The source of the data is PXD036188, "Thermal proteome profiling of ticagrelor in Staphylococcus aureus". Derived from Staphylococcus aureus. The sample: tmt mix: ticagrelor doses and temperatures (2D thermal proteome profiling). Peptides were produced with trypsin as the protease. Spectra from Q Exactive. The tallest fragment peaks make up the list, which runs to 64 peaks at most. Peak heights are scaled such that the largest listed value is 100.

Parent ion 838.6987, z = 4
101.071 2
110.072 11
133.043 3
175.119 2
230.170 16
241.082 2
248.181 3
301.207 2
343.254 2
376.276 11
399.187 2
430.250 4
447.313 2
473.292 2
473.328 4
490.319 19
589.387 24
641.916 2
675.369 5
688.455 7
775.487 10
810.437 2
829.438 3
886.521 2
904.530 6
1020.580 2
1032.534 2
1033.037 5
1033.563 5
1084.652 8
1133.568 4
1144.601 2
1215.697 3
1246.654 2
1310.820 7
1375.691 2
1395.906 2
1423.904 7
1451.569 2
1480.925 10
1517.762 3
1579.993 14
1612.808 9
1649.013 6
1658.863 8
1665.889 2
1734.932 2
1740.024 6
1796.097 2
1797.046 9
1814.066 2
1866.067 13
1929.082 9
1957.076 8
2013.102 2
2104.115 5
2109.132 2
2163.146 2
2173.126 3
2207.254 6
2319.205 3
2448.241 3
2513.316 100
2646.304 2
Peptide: [+229.1629]-K[+229.1629]ERPDILIGVC[+57.0215]GC[+57.0215]M[+15.9949]SQEESVVNK[+229.1629] [very strong, 99%]
Chemical formula: C133[13C]12H246N35[15N]3O45S3
Theoretical neutral mass: 3350.7605 Da
Precursor mass error: +1.5 ppm
Explained intensity: 48%
Cleavages seen: 16 of 22
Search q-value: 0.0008
Species: Staphylococcus aureus
Order not fixed by the main ion series: K1-D5, S15-Q16
Annotated peaks:
y3: 589.39
y2: 490.32
intact tag: 230.17
b10: 1579.99
y1: 376.28
y5: 775.49
b9: 1480.93
a13: 1929.08
b12: 1797.05
b5: 1084.65
b13: 1957.08
y4: 688.46
b8: 1423.90
b7: 1310.82
y6: 904.53
b11: 1740.02
y7: 1033.56
b14: 2104.12
b16: 2319.21
imm(C(cam)): 133.04
b15-H2O: 2173.13
b17: 2448.24
a8: 1395.91
y2-NH3: 473.29
b19-H2O: 2646.30
imm(Q): 101.07
y8-NH3: 1144.60
y6-H2O: 886.52